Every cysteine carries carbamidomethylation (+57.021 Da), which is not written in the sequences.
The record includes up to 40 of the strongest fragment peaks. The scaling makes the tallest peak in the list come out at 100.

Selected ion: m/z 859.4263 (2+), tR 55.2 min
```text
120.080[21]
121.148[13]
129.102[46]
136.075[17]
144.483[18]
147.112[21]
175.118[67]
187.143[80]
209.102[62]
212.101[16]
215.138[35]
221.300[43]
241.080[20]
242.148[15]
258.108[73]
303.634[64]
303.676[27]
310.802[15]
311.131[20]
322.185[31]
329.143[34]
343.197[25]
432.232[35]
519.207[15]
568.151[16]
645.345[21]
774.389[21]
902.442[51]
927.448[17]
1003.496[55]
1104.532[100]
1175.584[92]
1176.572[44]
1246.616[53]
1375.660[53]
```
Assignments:
ion	m/z
y1	175.118
y3	432.232
y5	645.345
y6	774.389
y7	902.442
y8	1003.496
y9	1104.532
y10	1175.584
y11	1246.616
y12	1375.660
b2	215.138
b3	343.197
b9-NH3	927.448
a2	187.143
internal LQ	242.148
internal QE	258.108
internal QEA-H2O	311.131
internal QEA	329.143
Top hit: TLQEAATTQENVAWR (confidence 0.99)
Formula: C73H116N22O26 | Error: -2.9 ppm | Backbone bonds with an ion: 11 of 14 | Order not fixed by the main ion series: T1-L2, N11-V12, A13-W14

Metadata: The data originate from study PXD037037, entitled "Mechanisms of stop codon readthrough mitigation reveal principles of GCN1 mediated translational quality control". The study covers Caenorhabditis elegans and Homo sapiens. Proteins were digested with trypsin. Acquisition details: instrument Q Exactive HF, fragmentation HCD.